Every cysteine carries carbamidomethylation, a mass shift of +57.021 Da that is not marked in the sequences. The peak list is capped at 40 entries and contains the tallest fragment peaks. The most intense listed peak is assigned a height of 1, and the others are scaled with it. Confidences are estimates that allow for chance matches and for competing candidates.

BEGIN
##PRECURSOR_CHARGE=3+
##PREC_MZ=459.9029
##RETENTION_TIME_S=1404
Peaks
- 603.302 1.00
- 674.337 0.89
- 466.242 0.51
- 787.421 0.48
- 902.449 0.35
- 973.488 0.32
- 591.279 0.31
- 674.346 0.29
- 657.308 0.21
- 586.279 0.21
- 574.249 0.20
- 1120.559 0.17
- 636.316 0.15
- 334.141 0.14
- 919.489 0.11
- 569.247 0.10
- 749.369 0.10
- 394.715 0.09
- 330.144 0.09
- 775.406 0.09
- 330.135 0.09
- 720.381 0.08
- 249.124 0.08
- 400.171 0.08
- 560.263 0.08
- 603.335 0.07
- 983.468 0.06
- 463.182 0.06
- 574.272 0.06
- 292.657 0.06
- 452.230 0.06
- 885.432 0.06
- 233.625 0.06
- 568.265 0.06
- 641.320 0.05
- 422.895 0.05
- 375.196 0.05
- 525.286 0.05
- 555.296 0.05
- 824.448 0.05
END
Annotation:
- 233.625: y(3)^2+
- 334.141: FAD internal
- 463.182: EFAD internal
- 466.242: y(3)
- 574.249: b(5)-NH3
- 586.279: y(4)-NH3
- 591.279: b(5)
- 603.302: y(4)
- 657.308: y(5)-NH3
- 674.337: y(5)
- 775.406: b(7)
- 787.421: y(6)
- 885.432: y(7)-NH3
- 902.449: y(7)
- 973.488: y(8)
- 1120.559: y(9)
Best candidate: KEFADIAHQYR
Certainty: 0.99
Mods: none
Calculated monoisotopic mass: 1376.6837 Da
Mass error: +2.3 ppm
Cleavages seen: 7 of 10
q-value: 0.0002
Precursor neutral mass: 1376.687 Da

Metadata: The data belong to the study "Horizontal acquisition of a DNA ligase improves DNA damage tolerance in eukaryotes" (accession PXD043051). The sample was taken from Adineta vaga. Sample details: material: whole animal soluble protein extract. The protease here was trypsin. The measurements were made on timsTOF Pro.